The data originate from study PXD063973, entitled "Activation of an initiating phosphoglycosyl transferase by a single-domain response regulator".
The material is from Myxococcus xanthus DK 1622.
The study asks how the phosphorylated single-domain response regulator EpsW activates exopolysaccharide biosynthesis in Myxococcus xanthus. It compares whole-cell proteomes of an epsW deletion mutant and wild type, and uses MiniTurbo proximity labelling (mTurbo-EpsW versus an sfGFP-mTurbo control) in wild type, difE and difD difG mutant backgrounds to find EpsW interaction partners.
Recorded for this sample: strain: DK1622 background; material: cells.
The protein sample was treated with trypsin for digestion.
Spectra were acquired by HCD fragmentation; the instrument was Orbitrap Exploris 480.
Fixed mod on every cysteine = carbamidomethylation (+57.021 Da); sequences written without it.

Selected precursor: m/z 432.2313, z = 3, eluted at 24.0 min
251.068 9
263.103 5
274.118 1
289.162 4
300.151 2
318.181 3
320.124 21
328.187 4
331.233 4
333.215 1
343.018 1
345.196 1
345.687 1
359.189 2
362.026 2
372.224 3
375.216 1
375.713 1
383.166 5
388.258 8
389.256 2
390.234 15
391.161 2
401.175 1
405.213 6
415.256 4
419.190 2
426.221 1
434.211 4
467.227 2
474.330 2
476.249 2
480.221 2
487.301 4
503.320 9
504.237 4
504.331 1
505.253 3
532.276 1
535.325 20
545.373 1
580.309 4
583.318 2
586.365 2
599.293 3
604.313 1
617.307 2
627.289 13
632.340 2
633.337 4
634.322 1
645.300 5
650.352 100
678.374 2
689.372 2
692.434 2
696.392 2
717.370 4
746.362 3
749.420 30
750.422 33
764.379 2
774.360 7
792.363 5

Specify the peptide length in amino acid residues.
It has 11 residues.

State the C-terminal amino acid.
Lysine, written K.

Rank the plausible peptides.
1. EDRPFFIGSVK	high

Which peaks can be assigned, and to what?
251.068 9 ?
263.103 5 ?
274.118 1 ?
289.162 4 ?
300.151 2 ?
318.181 3 ?
320.124 21 ?
328.187 4 ?
331.233 4 ?
333.215 1 y3
343.018 1 ?
345.196 1 ?
345.687 1 ?
359.189 2 ?
362.026 2 ?
372.224 3 y4-18
375.216 1 ?
375.713 1 ?
383.166 5 b3-18
388.258 8 ?
389.256 2 ?
390.234 15 y4
391.161 2 ?
401.175 1 b3
405.213 6 ?
415.256 4 ?
419.190 2 ?
426.221 1 precursor-18^3
434.211 4 ?
467.227 2 ?
474.330 2 ?
476.249 2 ?
480.221 2 b4-18
487.301 4 ?
503.320 9 y5
504.237 4 ?
504.331 1 ?
505.253 3 ?
532.276 1 ?
535.325 20 ?
545.373 1 ?
580.309 4 ?
583.318 2 y10^2
586.365 2 ?
599.293 3 ?
604.313 1 ?
617.307 2 a5
627.289 13 b5-18
632.340 2 ?
633.337 4 ?
634.322 1 ?
645.300 5 b5
650.352 100 ?
678.374 2 ?
689.372 2 ?
692.434 2 ?
696.392 2 ?
717.370 4 ?
746.362 3 ?
749.420 30 ?
750.422 33 ?
764.379 2 ?
774.360 7 b6-18
792.363 5 b6

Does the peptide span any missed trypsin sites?
Missed sites: 0.

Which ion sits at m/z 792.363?
Assignment for m/z 792.363: b6, i.e. the first 6 residues (EDRPFF), charge 1+.

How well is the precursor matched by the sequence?
The computed m/z is 432.2312; the error is therefore +0.3 ppm.